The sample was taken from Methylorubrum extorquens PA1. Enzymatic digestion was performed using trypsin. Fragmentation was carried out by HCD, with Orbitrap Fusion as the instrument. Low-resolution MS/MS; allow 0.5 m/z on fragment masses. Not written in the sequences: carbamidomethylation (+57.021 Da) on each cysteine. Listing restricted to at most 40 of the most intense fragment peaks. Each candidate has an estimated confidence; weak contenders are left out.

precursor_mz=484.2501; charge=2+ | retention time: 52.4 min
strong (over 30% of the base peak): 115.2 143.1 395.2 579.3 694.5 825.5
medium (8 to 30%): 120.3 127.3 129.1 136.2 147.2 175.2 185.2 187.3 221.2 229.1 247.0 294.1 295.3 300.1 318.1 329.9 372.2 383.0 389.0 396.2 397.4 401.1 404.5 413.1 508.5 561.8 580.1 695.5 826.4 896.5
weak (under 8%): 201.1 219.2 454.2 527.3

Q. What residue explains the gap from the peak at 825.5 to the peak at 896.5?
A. A difference of 71.0 is observed; it matches alanine (A), residue mass 71.0.

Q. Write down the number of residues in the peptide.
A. 9 residues long.

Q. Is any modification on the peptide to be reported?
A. Negative.

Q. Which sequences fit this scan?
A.
- AAMDALTFK, confident

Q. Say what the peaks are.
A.
* 115.2 = a2+
* 120.3 = immonium F
* 129.1 = y1-H2O+
* 143.1 = b2+
* 147.2 = y1+
* 294.1 = y2+
* 389.0 = b4+
* 395.2 = y3+
* 396.2 = y3+ iso1
* 413.1 = y7++
* 508.5 = y4+
* 579.3 = y5+
* 694.5 = y6+
* 695.5 = y6+ iso1
* 825.5 = y7+
* 826.4 = y7+ iso1
* 896.5 = y8+